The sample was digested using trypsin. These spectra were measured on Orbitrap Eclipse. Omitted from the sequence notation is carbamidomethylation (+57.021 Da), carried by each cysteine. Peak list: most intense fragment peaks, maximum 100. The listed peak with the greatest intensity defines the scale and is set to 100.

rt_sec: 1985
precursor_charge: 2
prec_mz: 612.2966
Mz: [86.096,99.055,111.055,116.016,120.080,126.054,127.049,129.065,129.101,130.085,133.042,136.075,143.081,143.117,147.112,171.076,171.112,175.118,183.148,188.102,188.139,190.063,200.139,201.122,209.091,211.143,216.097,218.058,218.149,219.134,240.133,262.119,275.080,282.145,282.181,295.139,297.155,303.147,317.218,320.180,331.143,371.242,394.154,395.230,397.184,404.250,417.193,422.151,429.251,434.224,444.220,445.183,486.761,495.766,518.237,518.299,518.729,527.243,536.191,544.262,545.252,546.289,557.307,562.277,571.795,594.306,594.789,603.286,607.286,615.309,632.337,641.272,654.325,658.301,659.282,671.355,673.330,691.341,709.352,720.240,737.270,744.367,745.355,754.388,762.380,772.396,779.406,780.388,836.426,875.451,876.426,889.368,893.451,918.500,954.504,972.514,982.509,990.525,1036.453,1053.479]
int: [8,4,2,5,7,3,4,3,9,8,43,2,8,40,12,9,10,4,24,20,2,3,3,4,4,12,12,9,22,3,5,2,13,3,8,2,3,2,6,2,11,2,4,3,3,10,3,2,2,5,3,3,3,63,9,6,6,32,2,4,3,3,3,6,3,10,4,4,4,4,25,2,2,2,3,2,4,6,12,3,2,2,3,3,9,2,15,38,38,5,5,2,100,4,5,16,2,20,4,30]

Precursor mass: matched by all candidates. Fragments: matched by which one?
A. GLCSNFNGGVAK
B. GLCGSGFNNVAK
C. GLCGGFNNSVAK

C; GLCGGFNNSVAK. The number of matched b and y ions is 8 for A, 9 for B and 14 for C.

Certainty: 0.99
Annotation: 86.10 (immonium L/I), 120.08 (immonium F), 129.10 (y1-18), 130.09 (y1-17), 133.04 (immonium C(cam)), 143.12 (a2), 147.11 (y1), 171.11 (b2), 190.06 (internal CG-28), 200.14 (y2-18), 201.12 (y2-17), 218.06 (internal CG), 218.15 (y2), 262.12 (internal FN), 275.08 (internal CGG), 303.15 (a3), 317.22 (y3), 331.14 (b3), 404.25 (y4), 417.19 (a5), 422.15 (internal CGGF), 445.18 (b5), 518.24 (y10-18(2+)), 518.30 (y5), 518.73 (y10-17(2+)), 527.24 (y10(2+)), 603.29 (parent-18(2+)), 615.31 (y6-17), 632.34 (y6), 762.38 (y7-17), 779.41 (y7), 836.43 (y8), 876.43 (y9-17), 889.37 (b9-18), 893.45 (y9), 1036.45 (y10-17), 1053.48 (y10)